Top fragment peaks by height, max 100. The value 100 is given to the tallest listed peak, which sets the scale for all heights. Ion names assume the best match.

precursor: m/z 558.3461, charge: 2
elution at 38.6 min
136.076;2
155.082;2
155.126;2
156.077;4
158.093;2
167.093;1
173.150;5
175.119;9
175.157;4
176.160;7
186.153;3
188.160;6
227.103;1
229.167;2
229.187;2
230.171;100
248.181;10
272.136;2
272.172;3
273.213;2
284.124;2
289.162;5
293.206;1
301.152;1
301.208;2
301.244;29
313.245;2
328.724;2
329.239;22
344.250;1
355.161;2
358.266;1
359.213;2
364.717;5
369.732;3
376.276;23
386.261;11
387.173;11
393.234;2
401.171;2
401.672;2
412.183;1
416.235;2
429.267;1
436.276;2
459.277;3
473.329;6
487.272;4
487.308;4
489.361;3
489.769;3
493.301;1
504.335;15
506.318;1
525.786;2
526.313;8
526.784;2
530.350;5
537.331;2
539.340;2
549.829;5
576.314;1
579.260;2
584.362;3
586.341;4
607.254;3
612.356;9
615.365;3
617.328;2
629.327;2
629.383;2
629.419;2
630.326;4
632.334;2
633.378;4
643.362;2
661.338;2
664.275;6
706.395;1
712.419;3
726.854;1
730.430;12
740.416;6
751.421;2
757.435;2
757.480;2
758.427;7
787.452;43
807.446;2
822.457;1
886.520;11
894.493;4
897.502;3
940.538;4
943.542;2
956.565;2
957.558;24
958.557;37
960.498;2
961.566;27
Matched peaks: y(1) +K(tmt) at 376.276, y(2) +P at 473.329, y(3) +G at 530.350, y(4) +V at 629.419, y(6) +GA at 757.480, b(1) +(tmt)-E at 359.213, b(2) +G at 416.235, b(3) +A at 487.272, b(4) +V at 586.341, b(5) +G at 643.362, b(6) +P at 740.416, y(1)-H2O at 358.266, a(3) at 459.277, a(5) at 615.365, a(6) at 712.419, parent-NH3 2+ at 549.829, cleaved tag at 230.171
Possible sequences:
* (tmt)-EGAVGPK(tmt)	highly likely
Modifications: a TMT 6/10/11-plex tag on the N-terminus and a TMT 6/10/11-plex tag on K7
Chemical formula: C44[13C]8H88N10[15N]2O14
Precursor mass error: +2.2 ppm
Intensity explained: 28%
Backbone bonds with an ion: 6 of 6
Taxon: Mus musculus
Measured neutral mass: 1114.678 Da
Stretches of unproven order: none

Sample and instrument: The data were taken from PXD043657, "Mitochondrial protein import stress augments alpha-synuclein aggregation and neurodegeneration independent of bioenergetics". Biological source: Mus musculus. The sample: material: spinal cord, Triton X-100 insoluble fraction; extract: 0.5% Triton X-100 insoluble fraction. Proteolysis was carried out with trypsin. MS instrument: Orbitrap Fusion Lumos.